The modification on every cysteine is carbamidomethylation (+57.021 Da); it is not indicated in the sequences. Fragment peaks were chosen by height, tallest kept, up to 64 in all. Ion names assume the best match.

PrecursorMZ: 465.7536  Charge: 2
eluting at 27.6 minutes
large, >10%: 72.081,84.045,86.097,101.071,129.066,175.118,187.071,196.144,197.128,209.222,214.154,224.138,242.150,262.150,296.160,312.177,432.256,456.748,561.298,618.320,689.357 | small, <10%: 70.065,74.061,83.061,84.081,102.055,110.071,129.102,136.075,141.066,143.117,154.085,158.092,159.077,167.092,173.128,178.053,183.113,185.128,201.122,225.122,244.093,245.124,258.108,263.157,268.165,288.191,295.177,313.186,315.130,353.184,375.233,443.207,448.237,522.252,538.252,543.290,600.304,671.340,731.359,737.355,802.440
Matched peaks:
  175.118 y1 +R
  262.150 y2 +S
  375.233 y3 +L
  432.256 y4 +G
  561.298 y5 +E
  618.320 y6 +G
  689.357 y7 +A
  802.440 y8 +L
  242.150 b2 +QL
  313.186 b3 +A
  158.092 y1-NH3
  245.124 y2-NH3
  543.290 y5-H2O
  600.304 y6-H2O
  671.340 y7-H2O
  224.138 b2-H2O
  225.122 b2-NH3
  295.177 b3-H2O
  296.160 b3-NH3
  353.184 b4-NH3
  101.071 a1
  214.154 a2
  456.748 parent-H2O++
  129.066 int(AG)
  159.077 int(GE-CO)
  173.128 int(LS-CO)
  183.113 int(LS-H2O)
  185.128 int(LA)
  187.071 int(GE)
  201.122 int(LS)
  244.093 int(GEG)
  258.108 int(AGE)
  315.130 int(AGEG)
  84.045 E-H2O immonium
  86.097 L/I immonium
  102.055 E immonium
Hits:
- QLAGEGLSR	firm
PTMs: none | Calculated monoisotopic mass: 929.4930 Da | Precursor mass error: -0.4 ppm | Source protein: Valine--tRNA ligase (valS, A0A9R0UC02) | Precursor neutral mass: 929.493 Da | Order taken from the database: none

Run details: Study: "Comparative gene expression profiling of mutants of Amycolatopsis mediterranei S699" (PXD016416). Sample from Amycolatopsis mediterranei S699. Sample details: material: cells. Enzyme used for proteolysis: trypsin. Instrument: Q Exactive.